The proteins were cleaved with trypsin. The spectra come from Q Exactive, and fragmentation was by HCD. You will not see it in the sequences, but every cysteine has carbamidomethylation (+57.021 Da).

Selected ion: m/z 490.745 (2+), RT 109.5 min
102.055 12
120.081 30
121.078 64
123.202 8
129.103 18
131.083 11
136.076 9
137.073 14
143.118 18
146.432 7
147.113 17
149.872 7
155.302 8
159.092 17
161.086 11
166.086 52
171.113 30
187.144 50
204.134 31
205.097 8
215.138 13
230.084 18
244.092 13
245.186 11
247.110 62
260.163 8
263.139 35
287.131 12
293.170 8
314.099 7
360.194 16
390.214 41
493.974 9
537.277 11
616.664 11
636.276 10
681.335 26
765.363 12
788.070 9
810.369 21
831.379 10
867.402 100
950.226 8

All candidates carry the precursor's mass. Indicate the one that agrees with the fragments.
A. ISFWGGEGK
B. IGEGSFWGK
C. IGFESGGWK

Best fit: B
b and y ion matches: 3 for A, 8 for B and 5 for C.

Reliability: confident, 99%
Fragment matches: 147.11 y1, 204.13 y2, 390.21 y3, 537.28 y4, 681.34 y6, 810.37 y7, 867.40 y8, 171.11 b2, 129.10 y1-H2O, 143.12 a2, 244.09 internal GEG, 102.06 imm. E, 120.08 imm. F, 159.09 imm. W